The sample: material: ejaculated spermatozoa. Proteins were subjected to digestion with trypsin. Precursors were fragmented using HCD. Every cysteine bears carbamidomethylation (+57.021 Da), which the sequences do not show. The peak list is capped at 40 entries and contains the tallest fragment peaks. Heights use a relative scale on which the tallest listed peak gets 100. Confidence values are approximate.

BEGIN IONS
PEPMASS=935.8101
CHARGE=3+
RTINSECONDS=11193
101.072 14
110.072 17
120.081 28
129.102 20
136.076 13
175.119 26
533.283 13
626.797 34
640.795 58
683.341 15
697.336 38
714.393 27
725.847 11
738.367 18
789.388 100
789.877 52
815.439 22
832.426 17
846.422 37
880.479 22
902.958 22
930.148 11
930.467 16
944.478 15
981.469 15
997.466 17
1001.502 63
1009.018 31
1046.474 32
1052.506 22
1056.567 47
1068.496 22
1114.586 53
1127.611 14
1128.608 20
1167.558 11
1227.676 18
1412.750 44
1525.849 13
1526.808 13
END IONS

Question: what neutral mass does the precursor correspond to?
In daltons, 2804.408, from (m/z − 1.00728) × 3.

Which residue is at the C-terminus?
It is arginine (R).

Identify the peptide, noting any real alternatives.
FQLERDPCPHLGQILGETPQNLSR
Confidence: high

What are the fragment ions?
175.119 [y1], 714.393 [y6], 815.439 [y7], 944.478 [y8], 1001.502 [y9], 1114.586 [y10], 1227.676 [y11], 1412.750 [y13], 1525.849 [y14], 880.479 [y16^2], 1009.018 [y18^2], 789.388 [b6], 1046.474 [b8], 640.795 [b10^2], 697.336 [b11^2], 725.847 [b12^2], 789.877 [b13^2], 846.422 [b14^2], 902.958 [b15^2], 533.283 [PHLGQ internal], 101.072 [imm. Q], 110.072 [imm. H], 120.081 [imm. F]

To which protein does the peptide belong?
Spermatogenesis-associated protein 31A1 (SPATA31A1, Q5TZJ5), residues 661 to 684; the same sequence is also encoded elsewhere (other genes: 5).

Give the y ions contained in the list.
y1, y6, y7, y8, y9, y10, y11, y13, y14, y16 and y18.

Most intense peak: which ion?
The signal at m/z 789.388 is annotated b6: the first 6 residues (FQLERD), charge 1+.

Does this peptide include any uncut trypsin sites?
The peptide has 1, after R5.